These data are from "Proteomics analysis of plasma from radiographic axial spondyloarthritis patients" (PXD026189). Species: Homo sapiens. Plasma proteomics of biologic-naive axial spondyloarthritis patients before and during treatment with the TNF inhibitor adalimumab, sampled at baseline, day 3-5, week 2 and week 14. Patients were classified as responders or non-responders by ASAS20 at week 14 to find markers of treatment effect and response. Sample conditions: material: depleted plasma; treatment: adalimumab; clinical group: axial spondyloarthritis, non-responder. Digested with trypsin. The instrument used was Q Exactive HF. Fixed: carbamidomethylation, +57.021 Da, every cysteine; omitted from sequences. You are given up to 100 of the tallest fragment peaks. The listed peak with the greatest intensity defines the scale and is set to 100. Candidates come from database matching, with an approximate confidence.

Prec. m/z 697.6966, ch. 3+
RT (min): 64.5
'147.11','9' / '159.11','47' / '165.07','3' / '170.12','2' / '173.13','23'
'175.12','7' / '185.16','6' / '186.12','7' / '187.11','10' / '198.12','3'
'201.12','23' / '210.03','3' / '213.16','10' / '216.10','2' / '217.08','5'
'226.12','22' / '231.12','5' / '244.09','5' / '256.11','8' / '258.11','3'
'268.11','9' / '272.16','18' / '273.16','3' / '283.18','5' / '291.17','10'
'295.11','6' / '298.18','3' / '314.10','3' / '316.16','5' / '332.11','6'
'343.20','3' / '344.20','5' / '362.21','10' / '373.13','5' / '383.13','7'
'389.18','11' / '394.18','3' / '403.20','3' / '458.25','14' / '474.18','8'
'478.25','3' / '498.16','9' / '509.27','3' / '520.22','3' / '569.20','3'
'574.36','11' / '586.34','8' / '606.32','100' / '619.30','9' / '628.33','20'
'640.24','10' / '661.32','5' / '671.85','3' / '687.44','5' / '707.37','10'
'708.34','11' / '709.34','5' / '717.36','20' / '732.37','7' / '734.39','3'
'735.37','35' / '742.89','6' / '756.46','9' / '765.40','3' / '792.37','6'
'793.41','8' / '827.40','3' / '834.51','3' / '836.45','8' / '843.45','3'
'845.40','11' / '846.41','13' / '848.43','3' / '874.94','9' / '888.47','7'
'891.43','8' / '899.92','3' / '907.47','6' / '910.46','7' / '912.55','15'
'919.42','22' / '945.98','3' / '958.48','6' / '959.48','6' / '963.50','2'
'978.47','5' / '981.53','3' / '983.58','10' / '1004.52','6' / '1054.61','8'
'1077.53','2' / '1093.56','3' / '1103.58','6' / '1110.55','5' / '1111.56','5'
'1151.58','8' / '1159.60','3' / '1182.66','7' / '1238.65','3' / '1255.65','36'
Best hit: SLAAYTAACQAAGVAVKPWR
Confidence: 99%
Monoisotopic mass: 2090.0731 Da; Precursor error: -2.5 ppm; Bonds covered: 15 of 19; Organism: Homo sapiens; Stretches of unproven order: S1-L2, G13-V14, A15-V16, P18-W19
What each peak is:
ion	m/z
a2	173.13
y1	175.12
b2	201.12
b3	272.16
b4	343.20
y3	458.25
y4	586.34
y12(2+)	671.85
y13(2+)	707.37
y14-NH3(2+)	734.39
y14(2+)	742.89
y6	756.46
y15(2+)	793.41
y16(2+)	874.94
y17(2+)	910.46
y8	912.55
y18(2+)	945.98
y9	983.58
y10	1054.61
y11	1182.66
Another precursor seems to contribute: AADDTWEPFASGK, 2+, precursor 697.81. Ions: y1 147.11, b3 258.11, y3 291.17, y4 362.21, b4 373.13, b5 474.18, y5 509.27, y6 606.32, y7 735.37